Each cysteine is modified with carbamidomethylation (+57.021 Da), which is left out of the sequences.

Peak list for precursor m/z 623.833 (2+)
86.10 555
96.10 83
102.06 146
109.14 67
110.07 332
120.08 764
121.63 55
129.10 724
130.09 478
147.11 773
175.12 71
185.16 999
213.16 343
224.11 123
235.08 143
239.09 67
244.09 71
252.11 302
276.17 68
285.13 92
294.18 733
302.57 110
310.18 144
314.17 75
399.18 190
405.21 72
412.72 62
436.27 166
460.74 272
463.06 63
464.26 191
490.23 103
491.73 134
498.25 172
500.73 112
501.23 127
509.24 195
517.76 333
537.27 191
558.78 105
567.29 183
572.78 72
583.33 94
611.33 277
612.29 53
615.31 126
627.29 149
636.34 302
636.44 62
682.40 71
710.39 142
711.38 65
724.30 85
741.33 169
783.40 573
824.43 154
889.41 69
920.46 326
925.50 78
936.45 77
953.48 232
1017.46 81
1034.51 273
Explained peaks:
immonium L/I 86.10
immonium E 102.06
immonium H 110.07
immonium F 120.08
y1-H2O 129.10
y1-NH3 130.09
y1 147.11
a2 185.16
b2 213.16
NH-CO internal 224.11
NE internal 244.09
NH internal 252.11
y2-H2O 276.17
HF internal 285.13
y2 294.18
b3-NH3 310.18
NHF internal 399.18
y3-H2O 405.21
b7²⁺ 412.72
a4 436.27
y7²⁺ 460.74
b4 464.26
FVNE internal 490.23
VNHF internal 498.25
y8-NH3²⁺ 509.24
y8²⁺ 517.76
y4 537.27
y9-NH3²⁺ 558.78
y9²⁺ 567.29
a5 583.33
b5 611.33
parent-NH3²⁺ 615.31
y5 636.34
a6 682.40
b6 710.39
y6 783.40
b7 824.43
y7 920.46
b8-NH3 936.45
b8 953.48
y8-NH3 1017.46
y8 1034.51
Peptide call: LVNHFVNEFK
ID confidence: 99%
Other candidates: none
Modified residues: none
Theoretical neutral mass: 1245.6506 Da
Cleavages seen: 9 of 9
Measured neutral mass: 1245.651 Da
Order taken from the database: none

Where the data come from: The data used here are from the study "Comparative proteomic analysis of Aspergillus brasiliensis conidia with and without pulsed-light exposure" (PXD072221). Sample: Aspergillus brasiliensis CBS 101740. Proteins briefly migrated in SDS-PAGE, excised as a single band, cysteines alkylated, trypsin digested; label-free LC-MS/MS on a Q Exactive HF. Sample details: strain: CBS 101740; material: conidia; treatment: untreated control; dose: 0 J/cm2. Digested with trypsin. What were the spectra measured on? Q Exactive HF.